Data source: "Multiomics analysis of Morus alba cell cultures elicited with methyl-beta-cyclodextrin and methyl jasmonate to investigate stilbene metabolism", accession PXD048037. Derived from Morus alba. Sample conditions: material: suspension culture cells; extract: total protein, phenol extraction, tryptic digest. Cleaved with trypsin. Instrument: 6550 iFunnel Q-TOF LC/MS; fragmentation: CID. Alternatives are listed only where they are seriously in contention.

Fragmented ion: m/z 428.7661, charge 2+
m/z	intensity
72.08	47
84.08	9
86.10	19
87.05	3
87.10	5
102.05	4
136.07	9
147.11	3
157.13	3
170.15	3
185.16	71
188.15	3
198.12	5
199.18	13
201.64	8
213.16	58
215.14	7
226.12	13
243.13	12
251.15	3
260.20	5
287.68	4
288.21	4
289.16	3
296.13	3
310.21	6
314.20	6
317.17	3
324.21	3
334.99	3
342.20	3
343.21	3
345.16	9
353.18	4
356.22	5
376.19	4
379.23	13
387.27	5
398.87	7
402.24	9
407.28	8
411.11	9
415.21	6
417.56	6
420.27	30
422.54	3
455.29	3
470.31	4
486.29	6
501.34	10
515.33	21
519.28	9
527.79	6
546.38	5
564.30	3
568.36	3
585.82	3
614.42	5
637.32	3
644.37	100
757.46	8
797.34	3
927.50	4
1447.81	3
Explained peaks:
y2: 289.16
y3: 402.24
y4: 515.33
y5: 644.37
y6: 757.46
y6++: 379.23
b2: 213.16
b3: 342.20
b4: 455.29
b5: 568.36
a2: 185.16
imm. V: 72.08
imm. L/I: 86.10
Peptide matches:
1. VLELINR	probable, 95%
Modified residues: none
Error: -0.2 ppm
Matched intensity: 54%
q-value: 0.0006
Measured neutral mass: 855.518 Da
Order taken from the database: N6-R7